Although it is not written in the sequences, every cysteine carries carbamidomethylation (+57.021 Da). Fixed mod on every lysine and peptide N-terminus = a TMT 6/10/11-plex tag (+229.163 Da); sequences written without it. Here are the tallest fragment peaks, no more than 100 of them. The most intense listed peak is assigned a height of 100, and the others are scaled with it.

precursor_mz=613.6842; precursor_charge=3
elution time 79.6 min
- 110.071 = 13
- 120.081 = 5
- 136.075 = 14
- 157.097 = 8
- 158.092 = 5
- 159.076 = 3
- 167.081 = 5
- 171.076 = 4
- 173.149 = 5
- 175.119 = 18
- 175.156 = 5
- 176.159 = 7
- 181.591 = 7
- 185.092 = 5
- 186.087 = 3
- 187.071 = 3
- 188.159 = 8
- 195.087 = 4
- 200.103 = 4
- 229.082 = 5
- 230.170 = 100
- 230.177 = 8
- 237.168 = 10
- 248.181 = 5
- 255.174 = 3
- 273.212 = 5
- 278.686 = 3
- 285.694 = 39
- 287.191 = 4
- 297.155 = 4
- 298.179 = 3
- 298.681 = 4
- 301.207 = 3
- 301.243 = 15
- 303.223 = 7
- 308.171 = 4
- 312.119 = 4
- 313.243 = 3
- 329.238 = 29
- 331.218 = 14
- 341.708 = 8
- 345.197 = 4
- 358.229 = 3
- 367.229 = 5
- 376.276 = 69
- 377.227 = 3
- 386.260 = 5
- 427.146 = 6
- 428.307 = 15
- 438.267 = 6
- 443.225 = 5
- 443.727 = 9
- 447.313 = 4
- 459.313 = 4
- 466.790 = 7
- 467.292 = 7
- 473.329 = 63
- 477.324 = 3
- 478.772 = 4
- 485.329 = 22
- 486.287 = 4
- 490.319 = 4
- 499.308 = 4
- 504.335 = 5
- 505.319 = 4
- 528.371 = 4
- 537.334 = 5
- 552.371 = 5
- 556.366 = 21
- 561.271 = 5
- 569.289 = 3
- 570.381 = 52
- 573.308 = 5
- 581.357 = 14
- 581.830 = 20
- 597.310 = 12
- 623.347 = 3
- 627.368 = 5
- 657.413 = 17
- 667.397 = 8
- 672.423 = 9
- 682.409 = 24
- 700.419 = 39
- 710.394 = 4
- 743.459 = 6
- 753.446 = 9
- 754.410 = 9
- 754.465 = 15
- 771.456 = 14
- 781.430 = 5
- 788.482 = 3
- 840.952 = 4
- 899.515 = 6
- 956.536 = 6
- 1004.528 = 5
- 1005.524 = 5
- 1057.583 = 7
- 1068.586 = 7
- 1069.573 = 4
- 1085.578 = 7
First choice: VVGAGSAQGEPSPPK
Match probability: 99%
Formula: C75[13C]8H137N19[15N]2O25 | Calculated monoisotopic mass: 1838.0304 Da | Cleavages seen: 13 of 14 | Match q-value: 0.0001 | Protein match: Tyrosine-protein phosphatase non-receptor type (PTPN1, A0A8D0SH29) | Position in protein: 374-388 | Observed mass: 1838.031 Da
Assignments:
- 376.276: y1+
- 473.329: y2+
- 237.168: y2++
- 570.381: y3+
- 285.694: y3++
- 657.413: y4+
- 754.465: y5+
- 1068.586: y8+
- 329.238: b1+
- 428.307: b2+
- 485.329: b3+
- 556.366: b4+
- 700.419: b6+
- 771.456: b7+
- 899.515: b8+
- 956.536: b9+
- 1085.578: b10+
- 552.371: y3-H2O+
- 682.409: b6-H2O+
- 753.446: b7-H2O+
- 301.243: a1+
- 528.371: a4+
- 672.423: a6+
- 743.459: a7+
- 1057.583: a10+
- 157.097: internal VG
- 158.092: internal QG-CO
- 159.076: internal SA
- 167.081: internal PS-H2O
- 185.092: internal PS
- 186.087: internal QG
- 187.071: internal GE
- 200.103: internal AQ
- 230.170: intact tag

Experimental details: Sample from Sus scrofa domesticus. Experimental condition: material: lung tissue; tmt mix: control and hydrogen sulfide inhalation lung samples; fraction: fraction 4. The sample was digested using trypsin. Spectra were acquired by HCD fragmentation; the instrument was Orbitrap Fusion Lumos.